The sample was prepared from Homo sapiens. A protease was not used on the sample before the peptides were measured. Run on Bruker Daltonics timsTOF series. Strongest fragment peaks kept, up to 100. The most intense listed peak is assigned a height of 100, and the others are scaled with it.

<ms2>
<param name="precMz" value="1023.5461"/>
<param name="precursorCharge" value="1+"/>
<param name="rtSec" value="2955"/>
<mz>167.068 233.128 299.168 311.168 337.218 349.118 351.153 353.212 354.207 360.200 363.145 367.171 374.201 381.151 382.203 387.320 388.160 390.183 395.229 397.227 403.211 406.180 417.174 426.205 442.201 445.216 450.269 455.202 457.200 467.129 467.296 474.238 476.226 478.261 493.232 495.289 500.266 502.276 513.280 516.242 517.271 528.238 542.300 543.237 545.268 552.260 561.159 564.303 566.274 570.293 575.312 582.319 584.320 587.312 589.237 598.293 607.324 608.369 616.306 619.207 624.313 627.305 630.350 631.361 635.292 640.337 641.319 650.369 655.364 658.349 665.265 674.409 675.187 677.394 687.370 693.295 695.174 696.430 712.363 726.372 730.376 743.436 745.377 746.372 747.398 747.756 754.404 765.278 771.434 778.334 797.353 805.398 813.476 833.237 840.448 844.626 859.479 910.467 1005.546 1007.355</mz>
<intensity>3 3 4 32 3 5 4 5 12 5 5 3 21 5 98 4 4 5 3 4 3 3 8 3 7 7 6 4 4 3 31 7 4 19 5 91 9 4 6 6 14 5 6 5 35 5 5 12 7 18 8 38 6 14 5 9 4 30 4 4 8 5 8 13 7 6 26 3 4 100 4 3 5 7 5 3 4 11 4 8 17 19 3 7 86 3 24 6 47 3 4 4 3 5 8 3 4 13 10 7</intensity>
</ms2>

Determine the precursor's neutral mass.
1022.539 Da, found by subtracting 1.00728 from the m/z and multiplying the difference by 1.

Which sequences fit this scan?
IYPVNAISF (confidence 99%)

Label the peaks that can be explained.
NAI internal 299.168; PVN internal 311.168; b3 374.201; PVNA internal 382.203; YPVN internal 474.238; PVNAI internal 495.289; b5-NH3 570.293; PVNAIS internal 582.319; b5 587.312; a6 630.350; b6-H2O 640.337; b6-NH3 641.319; b6 658.349; y7-NH3 730.376; a7 743.436; y7 747.398; b7-NH3 754.404; b7 771.434; b8-H2O 840.448; y8 910.467; parent-H2O 1005.546

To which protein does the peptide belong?
Mitotic checkpoint protein BUB3 (BUB3, O43684), residues 234 to 242.

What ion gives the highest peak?
m/z 658.349 is b6: the first 6 residues (IYPVNA), charge 1+.

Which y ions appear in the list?
y7 and y8.

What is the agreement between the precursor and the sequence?
The calculated m/z comes out at 1023.5510, for an error of -4.7 ppm.